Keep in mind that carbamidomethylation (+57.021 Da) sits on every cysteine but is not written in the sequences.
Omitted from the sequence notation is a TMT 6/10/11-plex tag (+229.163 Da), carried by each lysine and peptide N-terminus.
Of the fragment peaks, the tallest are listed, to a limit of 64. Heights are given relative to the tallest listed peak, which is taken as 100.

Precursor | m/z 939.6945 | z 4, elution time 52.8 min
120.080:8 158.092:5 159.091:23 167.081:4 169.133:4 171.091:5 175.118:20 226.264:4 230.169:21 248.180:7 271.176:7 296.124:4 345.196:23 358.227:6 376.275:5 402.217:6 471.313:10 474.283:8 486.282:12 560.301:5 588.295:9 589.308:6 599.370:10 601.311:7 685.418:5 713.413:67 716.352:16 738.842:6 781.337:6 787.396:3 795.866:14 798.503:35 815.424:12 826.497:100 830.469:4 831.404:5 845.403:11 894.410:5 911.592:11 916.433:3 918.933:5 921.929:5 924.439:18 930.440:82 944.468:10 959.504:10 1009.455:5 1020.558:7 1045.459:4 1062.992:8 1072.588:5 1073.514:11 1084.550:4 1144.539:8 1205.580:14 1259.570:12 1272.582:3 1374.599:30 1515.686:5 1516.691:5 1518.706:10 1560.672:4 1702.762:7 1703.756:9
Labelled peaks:
ion	m/z
y1	175.118
y9	1009.455
y11	1205.580
y14	1518.706
b1	345.196
b2	402.217
b9^2	738.842
b10^2	795.866
b11^2	845.403
b12^2	918.933
b15^2	1062.992
y1-NH3	158.092
F immonium	120.080
whole tag	230.169
Likeliest peptide: N(+0.98)GEENKDDDNVFSSNLPSEPVDISTAMSER
Confidence in the match: very likely, 90%
Chemical formula: C150[13C]8H249N39[15N]2O62S | Mass error: -0.9 ppm | Intensity explained: 19% | Bonds covered: 11 of 29 | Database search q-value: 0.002 | From protein: Protein SON (SON, P18583) | Measured neutral mass: 3754.749 Da | Order taken from the database: E3-D9, S13-N15, P17-E19, P20-V21, D22-E29

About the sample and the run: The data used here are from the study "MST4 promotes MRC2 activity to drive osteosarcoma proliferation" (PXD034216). The sample was taken from Homo sapiens. Experimental condition: strain: SaOS-2; material: osteosarcoma cells; tmt mix: MST4 overexpression and empty vector control, three replicates each. Peptides were generated by digestion with trypsin. Mass spectrometer Orbitrap Fusion, fragmentation HCD.